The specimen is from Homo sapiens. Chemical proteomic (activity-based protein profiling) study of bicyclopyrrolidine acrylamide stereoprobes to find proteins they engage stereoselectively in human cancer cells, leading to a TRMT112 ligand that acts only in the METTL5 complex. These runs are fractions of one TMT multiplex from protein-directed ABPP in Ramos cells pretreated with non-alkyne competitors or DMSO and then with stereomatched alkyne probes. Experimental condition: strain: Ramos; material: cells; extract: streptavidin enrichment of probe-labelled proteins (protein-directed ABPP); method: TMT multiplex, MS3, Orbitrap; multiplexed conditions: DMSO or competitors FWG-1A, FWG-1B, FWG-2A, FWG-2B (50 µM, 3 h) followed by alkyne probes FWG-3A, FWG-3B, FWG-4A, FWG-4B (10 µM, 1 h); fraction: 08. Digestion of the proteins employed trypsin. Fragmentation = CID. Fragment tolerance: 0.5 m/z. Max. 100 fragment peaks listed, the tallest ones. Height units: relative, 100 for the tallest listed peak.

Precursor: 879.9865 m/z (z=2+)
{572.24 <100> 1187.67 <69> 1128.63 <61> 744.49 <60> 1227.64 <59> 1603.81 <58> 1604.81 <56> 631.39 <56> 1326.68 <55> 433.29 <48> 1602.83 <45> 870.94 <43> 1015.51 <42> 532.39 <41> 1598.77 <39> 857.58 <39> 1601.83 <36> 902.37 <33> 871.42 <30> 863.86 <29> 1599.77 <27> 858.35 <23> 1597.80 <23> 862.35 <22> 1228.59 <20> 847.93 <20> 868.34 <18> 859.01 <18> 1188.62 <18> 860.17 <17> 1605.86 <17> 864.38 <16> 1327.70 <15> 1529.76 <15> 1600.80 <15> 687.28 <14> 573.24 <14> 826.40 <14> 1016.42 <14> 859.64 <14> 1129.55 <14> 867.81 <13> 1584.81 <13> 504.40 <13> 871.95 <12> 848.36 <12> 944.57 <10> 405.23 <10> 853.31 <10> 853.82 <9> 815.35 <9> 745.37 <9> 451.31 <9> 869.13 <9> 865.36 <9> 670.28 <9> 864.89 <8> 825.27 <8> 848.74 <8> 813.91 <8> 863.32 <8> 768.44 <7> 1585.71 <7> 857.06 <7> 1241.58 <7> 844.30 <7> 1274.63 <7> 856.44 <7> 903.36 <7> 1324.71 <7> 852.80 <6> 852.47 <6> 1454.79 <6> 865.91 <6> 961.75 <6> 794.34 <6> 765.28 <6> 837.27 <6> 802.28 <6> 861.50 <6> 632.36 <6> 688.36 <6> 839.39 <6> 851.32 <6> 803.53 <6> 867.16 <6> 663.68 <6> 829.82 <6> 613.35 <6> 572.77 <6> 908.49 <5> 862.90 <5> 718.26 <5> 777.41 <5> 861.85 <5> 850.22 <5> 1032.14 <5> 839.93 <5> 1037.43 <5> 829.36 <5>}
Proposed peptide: [TMTpro]-QVVILSQDSFYR (secure)
Chemical formula: C74[13C]7H128N18[15N]2O23
Theoretical neutral mass: 1757.9637 Da
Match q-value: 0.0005
Protein: Uridine-cytidine kinase 2 (UCK2, Q9BZX2)
Explained peaks:
a(1)+: 405.23
b(1)+: 433.29
a(2)+: 504.40
b(2)+: 532.39
y(4)+: 572.24
b(3)-H2O+: 613.35
b(3)+: 631.39
b(3)+ 13C: 632.36
y(5)-NH3+: 670.28
y(5)+: 687.28
y(5)+ 13C: 688.36
b(4)+: 744.49
b(4)+ 13C: 745.37
y(6)+: 815.35
b(5)+: 857.58
parent-H2O++: 870.94
y(7)+: 902.37
y(7)+ 13C: 903.36
b(6)+: 944.57
y(8)+: 1015.51
y(8)+ 13C: 1016.42
y(9)+: 1128.63
y(9)+ 13C: 1129.55
b(8)+: 1187.67
b(8)+ 13C: 1188.62
y(10)+: 1227.64
y(10)+ 13C: 1228.59
b(9)+: 1274.63
y(11)+: 1326.68
y(11)+ 13C: 1327.70
b(11)+: 1584.81
b(11)+ 13C: 1585.71